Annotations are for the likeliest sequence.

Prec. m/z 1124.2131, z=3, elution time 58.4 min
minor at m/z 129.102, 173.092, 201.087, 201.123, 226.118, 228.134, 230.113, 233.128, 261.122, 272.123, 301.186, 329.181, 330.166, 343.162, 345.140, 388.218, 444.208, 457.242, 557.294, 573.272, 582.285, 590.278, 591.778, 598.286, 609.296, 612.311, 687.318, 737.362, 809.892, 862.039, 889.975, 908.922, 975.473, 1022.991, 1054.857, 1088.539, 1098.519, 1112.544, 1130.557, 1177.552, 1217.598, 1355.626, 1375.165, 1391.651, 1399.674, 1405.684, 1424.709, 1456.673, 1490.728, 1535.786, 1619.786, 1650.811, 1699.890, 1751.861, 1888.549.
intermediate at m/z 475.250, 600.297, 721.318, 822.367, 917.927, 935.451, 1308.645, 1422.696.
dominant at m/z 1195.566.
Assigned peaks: [(301.19, "y3"), (388.22, "y4"), (475.25, "y5"), (590.28, "y6"), (721.32, "y7"), (822.37, "y8"), (935.45, "y9"), (1098.52, "y10"), (1195.57, "y11"), (598.29, "y11^2+"), (1308.65, "y12"), (1422.70, "y13"), (1535.79, "y14"), (1650.81, "y15"), (1751.86, "y16"), (201.09, "b2"), (272.12, "b3"), (600.30, "b6"), (1130.56, "b10"), (1217.60, "b11"), (609.30, "b11^2+"), (1391.65, "b13"), (1490.73, "b14"), (809.89, "b15^2+"), (917.93, "b17^2+"), (129.10, "y1-18"), (457.24, "y5-18"), (1177.55, "y11-18"), (1405.68, "y13-17"), (582.29, "b6-18"), (1112.54, "b10-18"), (687.32, "b13-18^2+"), (908.92, "b17-18^2+"), (1022.99, "b19-17^2+"), (173.09, "a2"), (201.12, "internal LS"), (228.13, "internal VQ"), (230.11, "internal QT"), (233.13, "internal PY-28"), (261.12, "internal PY"), (329.18, "internal AEK"), (330.17, "internal ELS"), (343.16, "internal DIN"), (345.14, "internal QTD"), (444.21, "internal VQTD")]
Peptide: EAAEKAKC[Carbamidomethyl]ELSSSVQTDINLPYLTMDSSGPK picked at isotope +1 [good]
Modified residues: carbamidomethylation on C8
Chemical formula: C142H233N37O53S2
Intensity explained: 86%
Cleavages seen: 21 of 30
Protein: Stress-70 protein, mitochondrial (HSPA9, P38646)
Residues: 310-340
Observed mass: 3369.617 Da (M+1 peak)

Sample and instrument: The sample analysed here came from Homo sapiens. Recorded for this sample: clinical group: histologically normal; time: fetal; material: ovary; extract: basic reversed-phase peptide fractionation; method: basic reversed-phase fractionation, LTQ Orbitrap Elite; fraction: 22. Protease for the digest: trypsin. Fragmented using HCD.